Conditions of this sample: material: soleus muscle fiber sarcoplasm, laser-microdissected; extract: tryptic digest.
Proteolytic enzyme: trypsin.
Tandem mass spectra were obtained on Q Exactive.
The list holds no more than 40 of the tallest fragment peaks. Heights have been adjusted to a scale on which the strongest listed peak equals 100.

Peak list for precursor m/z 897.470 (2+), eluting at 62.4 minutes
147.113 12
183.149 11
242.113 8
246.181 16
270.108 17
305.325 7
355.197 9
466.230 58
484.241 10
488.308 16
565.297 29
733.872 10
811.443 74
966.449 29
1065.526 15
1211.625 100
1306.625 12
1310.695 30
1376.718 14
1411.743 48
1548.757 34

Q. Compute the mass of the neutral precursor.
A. 1792.925 Da, which is the difference m/z − 1.00728 multiplied by 2.

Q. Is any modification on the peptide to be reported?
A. Yes, the peptide is modified: carbamidomethylation on the N-terminus.

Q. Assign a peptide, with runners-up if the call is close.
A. [Carbamidomethyl]-DPITVPERPEDLEVK (85%); else D[Carbamidomethyl]PITVPERPEDLEVK (5%)

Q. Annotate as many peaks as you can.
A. y(1) at 147.113 | a(2) at 242.113 | y(2) at 246.181 | b(2) at 270.108 | a(3) at 355.197 | b(4)-18 at 466.230 | b(4) at 484.241 | y(4) at 488.308 | b(5)-18 at 565.297 | y(14)^2 at 811.443 | y(10) at 1211.625 | b(11) at 1306.625 | y(11) at 1310.695 | y(12) at 1411.743 | b(13) at 1548.757

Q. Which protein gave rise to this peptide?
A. Titin (Ttn, A2ASS6), residues 18501 to 18515.